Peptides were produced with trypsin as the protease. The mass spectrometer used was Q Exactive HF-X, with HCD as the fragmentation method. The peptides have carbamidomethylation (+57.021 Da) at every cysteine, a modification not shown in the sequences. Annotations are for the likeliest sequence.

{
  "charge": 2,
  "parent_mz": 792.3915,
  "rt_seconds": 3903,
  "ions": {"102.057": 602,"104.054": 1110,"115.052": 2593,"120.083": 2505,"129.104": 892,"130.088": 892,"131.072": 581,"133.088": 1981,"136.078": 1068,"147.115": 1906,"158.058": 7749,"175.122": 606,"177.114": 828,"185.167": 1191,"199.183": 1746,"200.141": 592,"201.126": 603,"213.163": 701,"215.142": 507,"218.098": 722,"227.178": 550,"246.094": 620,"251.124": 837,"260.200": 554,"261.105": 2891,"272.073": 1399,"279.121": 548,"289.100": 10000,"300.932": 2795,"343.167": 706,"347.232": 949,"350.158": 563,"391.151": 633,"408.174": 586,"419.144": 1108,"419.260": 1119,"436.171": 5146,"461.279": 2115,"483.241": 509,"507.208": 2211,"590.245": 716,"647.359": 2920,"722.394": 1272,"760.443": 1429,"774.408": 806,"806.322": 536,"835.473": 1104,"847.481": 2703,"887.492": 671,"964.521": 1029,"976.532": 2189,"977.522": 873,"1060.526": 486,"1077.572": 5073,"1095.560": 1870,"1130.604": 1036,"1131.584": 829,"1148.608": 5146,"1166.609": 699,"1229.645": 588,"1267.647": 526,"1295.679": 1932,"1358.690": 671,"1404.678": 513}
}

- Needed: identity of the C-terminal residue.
  K = lysine.

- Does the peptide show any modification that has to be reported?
  Yes, it is modified: carbamylation on the N-terminus.

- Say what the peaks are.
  [(147.12, "y1 +K"), (260.20, "y2 +I"), (347.23, "y3 +S"), (461.28, "y4 +N"), (647.36, "y5 +W"), (760.44, "y6 +I"), (847.48, "y7 +S"), (976.53, "y8 +E"), (1077.57, "y9 +T"), (1148.61, "y10 +A"), (1295.68, "y11 +F"), (158.06, "b1 +(+43.01)-N"), (289.10, "b2 +M"), (436.17, "b3 +F"), (507.21, "b4 +A"), (129.10, "y1-H2O"), (130.09, "y1-NH3"), (1130.60, "y10-H2O"), (1131.58, "y10-NH3"), (272.07, "b2-NH3"), (419.14, "b3-NH3"), (590.25, "b5-H2O"), (806.32, "b7-H2O"), (261.11, "a2"), (408.17, "a3"), (201.13, "internal SI"), (251.12, "internal MF-CO"), (279.12, "internal MF"), (350.16, "internal MFA"), (102.06, "E immonium"), (104.05, "M immonium"), (120.08, "F immonium")]

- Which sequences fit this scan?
  1) (+43.01)-NMFATESIWNSIK	90%

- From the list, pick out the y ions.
  y1, y2, y3, y4, y5, y6, y7, y8, y9, y10 and y11.

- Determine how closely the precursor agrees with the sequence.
  The computed m/z is 792.3798; the error is therefore +14.8 ppm.

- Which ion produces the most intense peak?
  The identity of the m/z 289.100 peak is b2: the first 2 residues (NM), charge 1+.

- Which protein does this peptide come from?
  Aldehyde-alcohol dehydrogenase (CKN69_12380, A0A2R8A1J6, Carnobacterium divergens), residues 80 to 92; the same sequence is also encoded elsewhere (other genes: 2).